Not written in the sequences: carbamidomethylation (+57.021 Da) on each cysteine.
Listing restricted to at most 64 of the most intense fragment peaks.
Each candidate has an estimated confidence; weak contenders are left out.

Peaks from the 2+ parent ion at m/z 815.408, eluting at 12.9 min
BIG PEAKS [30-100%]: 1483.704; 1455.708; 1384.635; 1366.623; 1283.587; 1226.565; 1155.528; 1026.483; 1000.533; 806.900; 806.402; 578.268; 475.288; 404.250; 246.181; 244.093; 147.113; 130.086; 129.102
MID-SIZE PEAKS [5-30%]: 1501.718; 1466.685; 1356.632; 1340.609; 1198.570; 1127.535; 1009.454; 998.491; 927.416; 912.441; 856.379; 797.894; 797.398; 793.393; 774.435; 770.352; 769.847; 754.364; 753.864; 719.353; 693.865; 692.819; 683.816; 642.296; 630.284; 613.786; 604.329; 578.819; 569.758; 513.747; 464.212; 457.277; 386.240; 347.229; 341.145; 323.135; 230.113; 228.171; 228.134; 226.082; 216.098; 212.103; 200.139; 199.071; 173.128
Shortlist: {"NETERPEAVEAGTVK": 0.99}
PTMs: none
Molecular formula: C67H112N20O27
Theoretical neutral mass: 1628.8006 Da
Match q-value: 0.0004
Source protein: UDP-N-acetylglucosamine 2-epimerase (non-hydrolyzing) (wecB, L7VRU8)
Residues: 308-322
Fragment annotation: 129.102 (y1-H2O), 130.086 (y1-NH3), 147.113 (y1), 212.103 (int AGT-H2O), 216.098 (a2), 226.082 (b2-H2O), 228.171 (y2-H2O), 230.113 (int AGT), 244.093 (b2), 246.181 (y2), 347.229 (y3), 386.240 (y4-H2O), 404.250 (y4), 457.277 (y5-H2O), 464.212 (b8²⁺), 475.288 (y5), 513.747 (b9²⁺), 569.758 (b10-NH3²⁺), 578.268 (b10²⁺), 578.819 (y11²⁺), 604.329 (y6), 613.786 (b11²⁺), 630.284 (b5), 642.296 (b12²⁺), 683.816 (b13-H2O²⁺), 692.819 (b13²⁺), 693.865 (y13²⁺), 774.435 (y8), 806.402 (parent-H2O²⁺), 806.900 (parent-NH3²⁺), 856.379 (b7), 927.416 (b8), 998.491 (a9), 1000.533 (y10), 1009.454 (b9-NH3), 1026.483 (b9), 1127.535 (a10), 1155.528 (b10), 1198.570 (a11), 1226.565 (b11), 1283.587 (b12), 1356.632 (a13), 1366.623 (b13-H2O), 1384.635 (b13), 1455.708 (a14), 1466.685 (b14-NH3), 1483.704 (b14)

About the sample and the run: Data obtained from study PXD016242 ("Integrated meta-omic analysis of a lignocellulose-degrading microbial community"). Experimental condition: organism: SEM1b microbial consortium (Ruminiclostridium thermocellum, Coprothermobacter proteolyticus, Methanothermobacter thermautotrophicus and others); material: cells from culture; medium: spruce cellulose medium; time: 38 h. The protein sample was treated with trypsin for digestion. Acquired on Q Exactive with HCD.